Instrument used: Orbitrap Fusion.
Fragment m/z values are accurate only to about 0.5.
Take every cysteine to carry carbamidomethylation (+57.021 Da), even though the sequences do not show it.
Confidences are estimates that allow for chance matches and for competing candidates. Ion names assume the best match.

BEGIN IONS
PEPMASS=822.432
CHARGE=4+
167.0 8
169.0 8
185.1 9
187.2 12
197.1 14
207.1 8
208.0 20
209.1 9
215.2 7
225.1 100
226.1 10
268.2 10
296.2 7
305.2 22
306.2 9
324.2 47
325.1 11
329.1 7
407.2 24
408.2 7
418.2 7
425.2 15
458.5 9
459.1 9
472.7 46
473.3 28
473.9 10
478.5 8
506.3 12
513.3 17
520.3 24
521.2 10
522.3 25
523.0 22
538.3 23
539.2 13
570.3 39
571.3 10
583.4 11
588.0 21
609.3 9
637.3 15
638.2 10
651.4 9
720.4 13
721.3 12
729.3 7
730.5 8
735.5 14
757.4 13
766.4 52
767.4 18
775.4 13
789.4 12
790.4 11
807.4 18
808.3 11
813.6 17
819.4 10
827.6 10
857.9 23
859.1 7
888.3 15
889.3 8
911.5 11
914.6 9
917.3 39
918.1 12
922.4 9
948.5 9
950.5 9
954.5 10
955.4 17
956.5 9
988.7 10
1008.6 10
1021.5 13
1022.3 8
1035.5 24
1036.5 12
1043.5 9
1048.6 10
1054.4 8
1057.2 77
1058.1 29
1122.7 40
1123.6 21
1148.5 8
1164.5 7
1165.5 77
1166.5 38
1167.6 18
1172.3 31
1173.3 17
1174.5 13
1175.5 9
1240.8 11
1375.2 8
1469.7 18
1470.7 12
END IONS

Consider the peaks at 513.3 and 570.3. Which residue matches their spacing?
It works out to 57.0, which fits glycine (G) (residue mass 57.0).

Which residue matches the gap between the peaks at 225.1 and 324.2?
Peak-to-peak difference 99.1; matches valine (V), residue mass 99.1.

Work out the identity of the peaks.
329.1 y3; 513.3 y5; 570.3 y6; 766.4 y8; 954.5 y10; 1165.5 y12; 583.4 y12++; 1469.7 y15; 735.5 y15++; 857.9 y18++; 914.6 y19++; 1008.6 y21++; 1057.2 y22++; 1122.7 y23++; 1172.3 y24++; 1240.8 y25++; 1375.2 y28++; 917.3 y28+++; 225.1 b2; 324.2 b3; 425.2 b4; 538.3 b5; 807.4 b8; 472.7 b9++; 1043.5 b10; 522.3 b10++; 588.0 b11++; 730.5 b14++; 1148.5 y12-NH3; 207.1 b2-H2O; 407.2 b4-H2O; 520.3 b5-H2O; 789.4 b8-H2O; 197.1 a2; 296.2 a3; 408.2 b4-H2O M+1; 521.2 b5-H2O M+1; 571.3 y6 M+1; 767.4 y8 M+1; 808.3 b8 M+1; 1166.5 y12 M+1; 1470.7 y15 M+1

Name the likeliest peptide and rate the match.
SHVTIPTAHVMPSTLGTSPAK(+8)PNSTPVGPSSSK(+8)
Assignment confidence: secure